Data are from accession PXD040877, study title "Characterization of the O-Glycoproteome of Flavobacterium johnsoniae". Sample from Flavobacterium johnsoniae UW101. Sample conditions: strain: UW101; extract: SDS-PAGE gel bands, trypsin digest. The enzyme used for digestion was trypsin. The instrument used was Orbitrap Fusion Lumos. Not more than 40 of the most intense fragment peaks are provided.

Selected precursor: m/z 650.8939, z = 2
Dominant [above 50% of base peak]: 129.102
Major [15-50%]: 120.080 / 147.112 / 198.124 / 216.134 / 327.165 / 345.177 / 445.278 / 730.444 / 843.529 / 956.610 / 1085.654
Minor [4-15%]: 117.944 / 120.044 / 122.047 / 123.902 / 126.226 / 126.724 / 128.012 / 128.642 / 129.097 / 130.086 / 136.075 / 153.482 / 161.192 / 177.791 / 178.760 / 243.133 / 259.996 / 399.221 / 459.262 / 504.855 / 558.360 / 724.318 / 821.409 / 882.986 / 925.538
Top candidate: SKELLTAINAIK
Posterior probability: 0.99
Mods: none; Formula: C58H105N15O18; Theoretical neutral mass: 1299.7762 Da; Bond coverage: 7 of 11; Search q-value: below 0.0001; Protein match: DUF3347 domain-containing protein (Fjoh_3064, A5FFD9); Protein positions: 174-185; Taxon: Flavobacterium johnsoniae; Precursor neutral mass: 1299.773 Da; Order not shown by the fragments: S1-K2, T6-A7, N9-I11
Peaks accounted for: 147.112 y1 | 445.278 y4 | 558.360 y5 | 730.444 y7 | 843.529 y8 | 956.610 y9 | 1085.654 y10 | 216.134 b2 | 345.177 b3 | 129.102 y1-H2O | 130.086 y1-NH3 | 198.124 b2-H2O | 327.165 b3-H2O | 243.133 int. EL